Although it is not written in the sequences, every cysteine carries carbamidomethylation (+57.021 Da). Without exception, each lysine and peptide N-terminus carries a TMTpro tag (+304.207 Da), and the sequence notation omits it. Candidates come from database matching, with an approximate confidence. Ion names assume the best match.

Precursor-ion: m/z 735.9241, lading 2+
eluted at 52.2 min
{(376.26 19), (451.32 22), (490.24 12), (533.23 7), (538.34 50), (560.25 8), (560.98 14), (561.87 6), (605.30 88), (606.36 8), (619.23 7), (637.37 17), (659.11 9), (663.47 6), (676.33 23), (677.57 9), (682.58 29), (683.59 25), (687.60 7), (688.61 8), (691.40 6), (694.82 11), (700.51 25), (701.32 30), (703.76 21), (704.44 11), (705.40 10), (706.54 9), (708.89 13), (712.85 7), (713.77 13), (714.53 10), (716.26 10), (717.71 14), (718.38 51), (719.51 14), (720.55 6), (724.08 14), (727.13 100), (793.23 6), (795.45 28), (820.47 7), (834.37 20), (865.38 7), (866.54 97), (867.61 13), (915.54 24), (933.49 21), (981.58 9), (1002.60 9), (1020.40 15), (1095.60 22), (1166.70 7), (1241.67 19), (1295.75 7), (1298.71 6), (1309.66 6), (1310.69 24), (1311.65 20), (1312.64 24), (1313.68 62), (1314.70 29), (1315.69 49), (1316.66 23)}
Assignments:
- y1, 451.32
- y2, 538.34
- y3, 637.37
- y5, 795.45
- y6, 866.54
- y7, 981.58
- y8, 1095.60
- b1, 376.26
- b2, 490.24
- b3, 605.30
- b4, 676.33
- b6, 834.37
- b7, 933.49
- b8, 1020.40
- b5-NH3, 716.26
- b7-H2O, 915.54
- b8-H2O, 1002.60
- precursor-H2O++, 727.13
- b3 isotope, 606.36
- y6 isotope, 867.61
Assignment: ANDAGTVSK 99%
PTMs: only the fixed ones | Mass error: +0.1 ppm | Taxon: Homo sapiens

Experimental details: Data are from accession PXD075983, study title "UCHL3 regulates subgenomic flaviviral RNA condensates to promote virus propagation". Source organism: Homo sapiens. Conditions of this sample: strain: HEK293; material: streptavidin pulldown of cell lysate; extract: biotinylated proteins (BASU proximity labelling, streptavidin enrichment); mixed conditions: ZIKV sfRNA-BoxB or control RNA motif, Zika virus or mock infection. Cleaved with trypsin. MS instrument: Q Exactive HF | fragmentation: CID. The fragment scans are low resolution (about ±0.5 m/z).